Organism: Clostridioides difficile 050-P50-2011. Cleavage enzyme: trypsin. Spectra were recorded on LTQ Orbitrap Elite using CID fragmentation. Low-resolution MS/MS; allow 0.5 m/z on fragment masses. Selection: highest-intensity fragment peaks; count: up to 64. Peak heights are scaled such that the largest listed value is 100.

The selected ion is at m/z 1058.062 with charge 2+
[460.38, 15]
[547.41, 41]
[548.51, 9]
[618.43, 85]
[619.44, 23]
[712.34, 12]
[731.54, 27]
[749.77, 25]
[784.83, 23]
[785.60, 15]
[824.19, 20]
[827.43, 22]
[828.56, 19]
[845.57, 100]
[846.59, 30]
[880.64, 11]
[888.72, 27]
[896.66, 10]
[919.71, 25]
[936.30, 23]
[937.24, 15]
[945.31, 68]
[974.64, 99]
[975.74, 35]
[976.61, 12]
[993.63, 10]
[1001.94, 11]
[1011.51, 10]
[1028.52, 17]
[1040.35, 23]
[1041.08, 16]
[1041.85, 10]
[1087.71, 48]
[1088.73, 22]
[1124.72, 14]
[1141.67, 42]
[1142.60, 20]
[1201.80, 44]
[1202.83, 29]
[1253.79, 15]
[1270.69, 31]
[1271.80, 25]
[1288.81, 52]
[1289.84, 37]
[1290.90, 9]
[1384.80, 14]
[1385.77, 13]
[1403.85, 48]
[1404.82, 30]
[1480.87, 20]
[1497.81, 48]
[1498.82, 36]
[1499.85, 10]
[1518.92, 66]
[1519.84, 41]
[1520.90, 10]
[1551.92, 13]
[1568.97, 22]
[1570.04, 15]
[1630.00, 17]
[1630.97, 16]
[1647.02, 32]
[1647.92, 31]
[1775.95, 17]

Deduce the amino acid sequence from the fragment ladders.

The precursor ion at m/z 1058.062 carries charge 2+, so its neutral mass is 2114.109 Da.

y series, C-terminal residue first, counted from water plus a proton (19.018):
y? 460.38: +441.36 = a stretch that the mass alone does not identify
y? 547.41: +87.03 = S
y? 618.43: +71.02 = A
y? 731.54: +113.11 = L/I
y? 845.57: +114.03 = N
y? 974.64: +129.07 = E
y? 1087.71: +113.07 = L/I
y? 1201.80: +114.09 = N
y? 1288.81: +87.01 = S
y? 1403.85: +115.04 = D
y? 1518.92: +115.07 = D
y? 1647.02: +128.10 = K/Q
y? 1775.95: +128.93 = E
Final y -> MH+: 339.17 = a stretch that the mass alone does not identify

b ladder, read from the N-terminal end, beginning with a proton (1.007):
b? 712.34: +711.33 = a stretch that the mass alone does not identify
b? 827.43: +115.09 = D
b? 1028.52: +201.09 = a gap that could be N + S
b? 1141.67: +113.15 = L/I
b? 1270.69: +129.02 = E
b? 1384.80: +114.11 = N
b? 1497.81: +113.01 = L/I
b? 1568.97: +71.16 = A

So far the sequence reads <339.17>E(K/Q)DDSNLENLAS<441.36>, with masses in place of the unread parts. Leu and Ile weigh the same, so both are written L.

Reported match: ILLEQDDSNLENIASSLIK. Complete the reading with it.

ILL weighs 339.252, for the gap of 339.17.
SLIK weighs 441.295, for the gap of 441.36.
Whole peptide: calculated 2114.111 Da, measured 2114.109.

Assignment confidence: 0.99
Ions assigned: 460.38 = y_4, 547.41 = y_5, 548.51 = y_5 isotope, 618.43 = y_6, 619.44 = y_6 isotope, 712.34 = b_6, 731.54 = y_7, 824.19 = y_15++, 827.43 = b_7, 845.57 = y_8, 846.59 = y_8 isotope, 888.72 = y_16++, 896.66 = b_8-H2O, 945.31 = y_17++, 974.64 = y_9, 975.74 = y_9 isotope, 1011.51 = b_9-NH3, 1028.52 = b_9, 1087.71 = y_10, 1088.73 = y_10 isotope, 1124.72 = b_10-NH3, 1141.67 = b_10, 1142.60 = b_10 isotope, 1201.80 = y_11, 1202.83 = y_11 isotope, 1270.69 = b_11, 1288.81 = y_12, 1289.84 = y_12 isotope, 1384.80 = b_12, 1403.85 = y_13, 1404.82 = y_13 isotope, 1480.87 = b_13-NH3, 1497.81 = b_13, 1498.82 = b_13 isotope, 1518.92 = y_14, 1519.84 = y_14 isotope, 1551.92 = b_14-NH3, 1568.97 = b_14, 1570.04 = b_14 isotope, 1647.02 = y_15, 1647.92 = y_15 isotope, 1775.95 = y_16